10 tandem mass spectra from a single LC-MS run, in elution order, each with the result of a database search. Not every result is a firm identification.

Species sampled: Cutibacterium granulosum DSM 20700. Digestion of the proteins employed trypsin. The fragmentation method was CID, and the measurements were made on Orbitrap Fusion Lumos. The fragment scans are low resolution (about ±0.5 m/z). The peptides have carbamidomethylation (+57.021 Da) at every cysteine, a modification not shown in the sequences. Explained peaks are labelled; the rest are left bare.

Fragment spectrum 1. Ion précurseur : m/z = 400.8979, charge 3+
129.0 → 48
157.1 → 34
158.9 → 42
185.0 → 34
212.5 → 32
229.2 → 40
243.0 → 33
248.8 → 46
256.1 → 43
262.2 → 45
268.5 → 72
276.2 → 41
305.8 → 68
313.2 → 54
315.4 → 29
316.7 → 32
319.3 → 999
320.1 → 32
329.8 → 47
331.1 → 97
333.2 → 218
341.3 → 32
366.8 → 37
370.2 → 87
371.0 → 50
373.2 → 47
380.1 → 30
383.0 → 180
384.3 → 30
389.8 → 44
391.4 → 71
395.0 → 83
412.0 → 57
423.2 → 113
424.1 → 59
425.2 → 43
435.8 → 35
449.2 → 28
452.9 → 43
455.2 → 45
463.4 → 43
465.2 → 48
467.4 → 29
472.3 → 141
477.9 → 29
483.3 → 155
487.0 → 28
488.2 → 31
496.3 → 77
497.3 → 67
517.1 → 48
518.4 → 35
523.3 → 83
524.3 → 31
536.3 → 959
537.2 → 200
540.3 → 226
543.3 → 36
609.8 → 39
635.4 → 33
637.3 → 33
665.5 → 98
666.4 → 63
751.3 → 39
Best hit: unassigned

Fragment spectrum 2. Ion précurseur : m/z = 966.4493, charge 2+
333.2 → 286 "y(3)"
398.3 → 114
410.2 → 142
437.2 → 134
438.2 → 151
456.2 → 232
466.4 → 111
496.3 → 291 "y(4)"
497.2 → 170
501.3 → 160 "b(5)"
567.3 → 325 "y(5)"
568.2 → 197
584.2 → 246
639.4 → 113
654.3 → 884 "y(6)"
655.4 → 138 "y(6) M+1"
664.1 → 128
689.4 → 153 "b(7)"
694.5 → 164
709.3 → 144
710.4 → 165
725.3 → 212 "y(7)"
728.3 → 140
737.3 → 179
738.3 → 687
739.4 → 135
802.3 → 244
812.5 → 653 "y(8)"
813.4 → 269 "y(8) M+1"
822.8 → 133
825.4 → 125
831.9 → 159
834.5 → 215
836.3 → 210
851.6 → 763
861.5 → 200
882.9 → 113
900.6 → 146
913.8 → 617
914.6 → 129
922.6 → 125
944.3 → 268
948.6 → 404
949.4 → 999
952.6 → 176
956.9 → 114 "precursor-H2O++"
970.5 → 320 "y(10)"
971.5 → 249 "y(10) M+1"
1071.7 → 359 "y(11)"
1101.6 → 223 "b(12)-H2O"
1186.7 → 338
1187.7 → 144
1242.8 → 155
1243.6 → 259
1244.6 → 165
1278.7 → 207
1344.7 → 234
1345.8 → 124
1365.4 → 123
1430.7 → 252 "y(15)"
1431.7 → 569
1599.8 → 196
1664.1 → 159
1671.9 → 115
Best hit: AVVCASTGNTSASASAYASR at M+1
Certainty: good

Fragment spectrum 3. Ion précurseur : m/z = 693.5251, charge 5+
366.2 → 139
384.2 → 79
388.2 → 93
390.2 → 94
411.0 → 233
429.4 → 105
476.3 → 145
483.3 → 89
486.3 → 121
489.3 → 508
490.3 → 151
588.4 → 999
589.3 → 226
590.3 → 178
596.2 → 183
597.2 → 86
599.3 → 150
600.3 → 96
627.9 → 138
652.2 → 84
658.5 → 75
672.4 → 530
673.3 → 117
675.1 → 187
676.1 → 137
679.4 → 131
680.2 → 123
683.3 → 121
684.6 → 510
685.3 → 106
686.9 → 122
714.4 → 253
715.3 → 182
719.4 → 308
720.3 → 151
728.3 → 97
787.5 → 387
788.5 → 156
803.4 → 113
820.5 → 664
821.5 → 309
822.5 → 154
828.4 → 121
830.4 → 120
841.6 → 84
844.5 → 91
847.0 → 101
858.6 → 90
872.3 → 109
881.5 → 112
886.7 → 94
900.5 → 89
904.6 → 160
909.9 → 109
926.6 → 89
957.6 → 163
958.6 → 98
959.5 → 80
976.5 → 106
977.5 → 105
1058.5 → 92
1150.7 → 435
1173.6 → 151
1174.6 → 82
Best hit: unassigned

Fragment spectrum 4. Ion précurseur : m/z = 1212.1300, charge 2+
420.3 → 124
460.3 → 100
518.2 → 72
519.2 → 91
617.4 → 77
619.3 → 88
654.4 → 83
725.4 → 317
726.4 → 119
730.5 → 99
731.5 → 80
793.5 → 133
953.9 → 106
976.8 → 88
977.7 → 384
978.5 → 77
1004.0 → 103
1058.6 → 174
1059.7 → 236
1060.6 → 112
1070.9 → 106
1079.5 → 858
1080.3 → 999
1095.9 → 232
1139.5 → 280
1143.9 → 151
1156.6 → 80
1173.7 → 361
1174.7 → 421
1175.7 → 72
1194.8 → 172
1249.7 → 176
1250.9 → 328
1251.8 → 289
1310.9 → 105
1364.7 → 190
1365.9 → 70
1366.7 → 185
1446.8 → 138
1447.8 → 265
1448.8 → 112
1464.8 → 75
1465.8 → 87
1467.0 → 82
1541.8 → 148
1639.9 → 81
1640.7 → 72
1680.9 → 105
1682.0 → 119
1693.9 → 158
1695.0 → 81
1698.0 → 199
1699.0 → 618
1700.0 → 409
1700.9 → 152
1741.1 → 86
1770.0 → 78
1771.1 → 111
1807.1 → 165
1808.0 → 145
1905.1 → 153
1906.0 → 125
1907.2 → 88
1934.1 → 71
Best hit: none found

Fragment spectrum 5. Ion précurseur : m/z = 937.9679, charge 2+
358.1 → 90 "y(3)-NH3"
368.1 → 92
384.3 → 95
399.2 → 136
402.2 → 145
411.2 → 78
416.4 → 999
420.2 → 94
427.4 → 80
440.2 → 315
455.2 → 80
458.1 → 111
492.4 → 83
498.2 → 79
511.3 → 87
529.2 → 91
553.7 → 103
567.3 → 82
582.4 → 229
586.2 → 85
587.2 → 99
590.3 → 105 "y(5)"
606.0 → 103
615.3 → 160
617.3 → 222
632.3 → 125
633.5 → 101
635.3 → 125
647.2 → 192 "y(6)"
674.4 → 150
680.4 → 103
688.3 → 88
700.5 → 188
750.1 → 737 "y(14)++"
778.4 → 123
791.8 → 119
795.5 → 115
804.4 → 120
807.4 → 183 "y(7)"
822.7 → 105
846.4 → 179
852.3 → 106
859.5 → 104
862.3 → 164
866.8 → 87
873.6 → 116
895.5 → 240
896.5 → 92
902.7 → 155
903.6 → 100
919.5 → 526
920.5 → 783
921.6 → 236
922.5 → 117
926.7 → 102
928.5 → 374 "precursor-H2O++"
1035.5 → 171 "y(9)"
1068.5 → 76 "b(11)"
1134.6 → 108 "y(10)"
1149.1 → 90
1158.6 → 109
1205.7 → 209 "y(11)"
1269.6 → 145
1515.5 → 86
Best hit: STSTPPVAVIDCGTNSIR
Certainty: good
Protein's organism: Cutibacterium granulosum

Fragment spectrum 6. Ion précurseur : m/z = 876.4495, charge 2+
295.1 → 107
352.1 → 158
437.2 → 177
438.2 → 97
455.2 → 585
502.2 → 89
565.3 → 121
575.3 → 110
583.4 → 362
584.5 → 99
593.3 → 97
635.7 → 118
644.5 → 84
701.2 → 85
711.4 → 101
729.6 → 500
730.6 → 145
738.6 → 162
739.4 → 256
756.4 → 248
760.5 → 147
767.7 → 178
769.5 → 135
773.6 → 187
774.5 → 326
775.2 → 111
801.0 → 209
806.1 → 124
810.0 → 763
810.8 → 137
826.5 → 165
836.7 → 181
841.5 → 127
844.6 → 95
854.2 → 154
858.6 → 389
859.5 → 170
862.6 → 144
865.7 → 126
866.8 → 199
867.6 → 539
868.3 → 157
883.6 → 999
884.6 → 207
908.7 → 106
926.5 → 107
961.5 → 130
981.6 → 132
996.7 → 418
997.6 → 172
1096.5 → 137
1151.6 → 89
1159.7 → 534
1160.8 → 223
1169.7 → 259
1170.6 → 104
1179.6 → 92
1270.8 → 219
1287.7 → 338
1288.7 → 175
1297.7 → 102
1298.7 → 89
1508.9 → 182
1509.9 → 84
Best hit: no confident match

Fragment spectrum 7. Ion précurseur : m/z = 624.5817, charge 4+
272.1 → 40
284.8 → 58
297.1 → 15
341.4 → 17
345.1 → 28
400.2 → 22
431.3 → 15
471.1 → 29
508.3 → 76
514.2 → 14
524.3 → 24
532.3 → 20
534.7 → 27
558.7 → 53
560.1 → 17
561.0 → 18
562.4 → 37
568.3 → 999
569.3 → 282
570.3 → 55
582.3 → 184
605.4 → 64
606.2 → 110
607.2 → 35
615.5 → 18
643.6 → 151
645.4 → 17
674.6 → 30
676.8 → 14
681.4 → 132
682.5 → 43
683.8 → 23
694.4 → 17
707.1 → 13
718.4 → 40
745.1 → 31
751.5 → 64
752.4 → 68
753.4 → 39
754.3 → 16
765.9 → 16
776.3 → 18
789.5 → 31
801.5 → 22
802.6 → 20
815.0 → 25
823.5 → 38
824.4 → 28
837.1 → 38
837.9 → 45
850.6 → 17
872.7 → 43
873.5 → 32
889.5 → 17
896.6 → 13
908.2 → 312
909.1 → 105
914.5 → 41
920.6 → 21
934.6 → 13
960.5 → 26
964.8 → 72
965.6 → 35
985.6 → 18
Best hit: unidentified

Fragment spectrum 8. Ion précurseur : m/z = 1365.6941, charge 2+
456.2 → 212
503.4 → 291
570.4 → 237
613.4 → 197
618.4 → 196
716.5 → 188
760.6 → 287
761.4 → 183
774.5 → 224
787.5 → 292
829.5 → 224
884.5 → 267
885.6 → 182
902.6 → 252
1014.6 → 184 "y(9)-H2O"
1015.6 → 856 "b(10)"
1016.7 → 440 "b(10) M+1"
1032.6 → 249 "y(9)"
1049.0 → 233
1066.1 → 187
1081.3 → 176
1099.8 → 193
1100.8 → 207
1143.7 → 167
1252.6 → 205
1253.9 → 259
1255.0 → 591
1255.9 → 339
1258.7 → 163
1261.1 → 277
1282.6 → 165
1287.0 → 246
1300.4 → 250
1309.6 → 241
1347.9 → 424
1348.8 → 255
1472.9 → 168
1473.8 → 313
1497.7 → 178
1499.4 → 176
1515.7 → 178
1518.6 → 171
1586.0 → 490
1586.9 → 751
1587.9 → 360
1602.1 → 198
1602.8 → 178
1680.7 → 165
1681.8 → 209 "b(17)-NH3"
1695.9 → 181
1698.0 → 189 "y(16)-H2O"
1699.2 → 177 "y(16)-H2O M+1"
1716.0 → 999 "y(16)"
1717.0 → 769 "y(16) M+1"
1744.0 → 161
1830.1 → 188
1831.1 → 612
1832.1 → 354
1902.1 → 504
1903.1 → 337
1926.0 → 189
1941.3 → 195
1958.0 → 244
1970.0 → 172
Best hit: QDGAWGSKGKGPNVNTTAWVAPGLYR
Certainty: tentative

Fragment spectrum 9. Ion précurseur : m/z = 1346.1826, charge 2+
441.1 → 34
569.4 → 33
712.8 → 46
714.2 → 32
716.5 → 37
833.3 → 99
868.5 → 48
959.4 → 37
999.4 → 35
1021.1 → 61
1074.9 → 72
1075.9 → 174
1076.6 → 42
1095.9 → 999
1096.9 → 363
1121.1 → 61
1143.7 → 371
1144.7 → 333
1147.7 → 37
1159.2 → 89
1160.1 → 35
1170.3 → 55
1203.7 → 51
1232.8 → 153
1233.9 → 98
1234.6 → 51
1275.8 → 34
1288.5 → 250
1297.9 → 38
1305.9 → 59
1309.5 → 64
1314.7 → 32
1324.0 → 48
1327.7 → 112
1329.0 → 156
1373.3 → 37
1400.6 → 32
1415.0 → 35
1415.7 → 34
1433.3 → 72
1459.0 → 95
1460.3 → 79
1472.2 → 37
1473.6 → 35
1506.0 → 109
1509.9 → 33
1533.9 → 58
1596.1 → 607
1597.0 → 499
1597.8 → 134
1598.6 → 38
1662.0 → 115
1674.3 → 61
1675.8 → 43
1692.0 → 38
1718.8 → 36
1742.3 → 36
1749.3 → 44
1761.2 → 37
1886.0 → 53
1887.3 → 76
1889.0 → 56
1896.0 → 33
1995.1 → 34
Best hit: unassigned

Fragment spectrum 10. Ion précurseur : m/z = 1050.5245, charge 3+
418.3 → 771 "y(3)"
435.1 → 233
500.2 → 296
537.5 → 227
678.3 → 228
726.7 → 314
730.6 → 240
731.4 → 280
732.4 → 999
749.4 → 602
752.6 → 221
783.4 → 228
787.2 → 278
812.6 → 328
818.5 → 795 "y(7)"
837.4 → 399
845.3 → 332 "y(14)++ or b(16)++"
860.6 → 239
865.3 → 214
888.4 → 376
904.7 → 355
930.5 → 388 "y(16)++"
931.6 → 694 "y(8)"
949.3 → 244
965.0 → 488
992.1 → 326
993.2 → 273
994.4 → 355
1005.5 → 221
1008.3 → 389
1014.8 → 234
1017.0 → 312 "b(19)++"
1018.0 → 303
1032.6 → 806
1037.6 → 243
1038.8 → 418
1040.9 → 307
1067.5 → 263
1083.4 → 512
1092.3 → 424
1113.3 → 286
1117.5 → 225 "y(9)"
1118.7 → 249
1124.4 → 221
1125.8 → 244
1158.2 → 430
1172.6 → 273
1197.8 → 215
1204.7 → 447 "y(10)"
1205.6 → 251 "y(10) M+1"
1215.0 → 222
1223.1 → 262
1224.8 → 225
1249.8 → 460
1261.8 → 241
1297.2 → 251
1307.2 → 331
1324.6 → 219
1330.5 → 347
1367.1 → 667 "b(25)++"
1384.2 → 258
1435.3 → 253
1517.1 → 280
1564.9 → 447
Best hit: AEVDHQIATDPLLGEVAWSWLTDALDQR
Certainty: good
Protein's organism: Cutibacterium granulosum